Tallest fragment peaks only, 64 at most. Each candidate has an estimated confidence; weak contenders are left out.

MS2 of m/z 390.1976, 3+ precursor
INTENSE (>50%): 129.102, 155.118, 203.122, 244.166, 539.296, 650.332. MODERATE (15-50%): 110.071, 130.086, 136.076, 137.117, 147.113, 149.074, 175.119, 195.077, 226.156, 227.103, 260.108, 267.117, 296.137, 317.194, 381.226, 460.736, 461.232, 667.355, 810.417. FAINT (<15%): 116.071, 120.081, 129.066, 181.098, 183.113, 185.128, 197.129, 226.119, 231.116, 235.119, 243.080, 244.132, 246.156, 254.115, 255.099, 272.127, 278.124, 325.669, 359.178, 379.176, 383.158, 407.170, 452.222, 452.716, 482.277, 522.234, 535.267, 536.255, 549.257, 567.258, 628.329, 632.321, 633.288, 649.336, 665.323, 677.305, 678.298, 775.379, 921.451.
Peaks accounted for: 147.113 y1 +K; 244.166 y2 +P; 381.226 y3 +H; 482.277 y4 +T; 539.296 y5 +G; 667.355 y6 +Q; 810.417 y7 +E(+14.02); 535.267 y9(2+) +MQ; 231.116 b2 +VM; 359.178 b3 +Q; 129.102 y1-H2O; 130.086 y1-NH3; 226.156 y2-H2O; 649.336 y6-H2O; 650.332 y6-NH3; 325.669 y6-NH3(2+); 921.451 y8-NH3; 460.736 y8-H2O(2+); 461.232 y8-NH3(2+); 203.122 a2; 235.119 int(HP); 244.132 int(QE(+14.02)-CO); 254.115 int(QE(+14.02)-H2O); 260.108 int(MQ); 272.127 int(QE(+14.02)); 278.124 int(GTH-H2O); 296.137 int(GTH); 110.071 imm H
ID: VMQE(+14.02)QGTHPK
Confidence: 90%
Modified residues: methylation on E4
Molecular formula: C49H81N15O16S
Calculated monoisotopic mass: 1167.5706 Da
Error: +0.3 ppm
Bonds covered: 9 of 9
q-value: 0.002
Source protein: Myosin-9 (MYH9, P35579)
Residues: 546-555
Measured neutral mass: 1167.571 Da
Residues the ladder does not order: none

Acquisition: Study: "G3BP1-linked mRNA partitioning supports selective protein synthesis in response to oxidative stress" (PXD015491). The sample analysed here came from Homo sapiens. The sample: strain: PC-3; material: cells; extract: streptavidin pull-down of APEX-biotinylated proteins; silac mix: light empty-vector APEX control and heavy APEX-G3BP1. The enzyme used for digestion was trypsin. The spectra come from Orbitrap Fusion Lumos, and fragmentation was by HCD.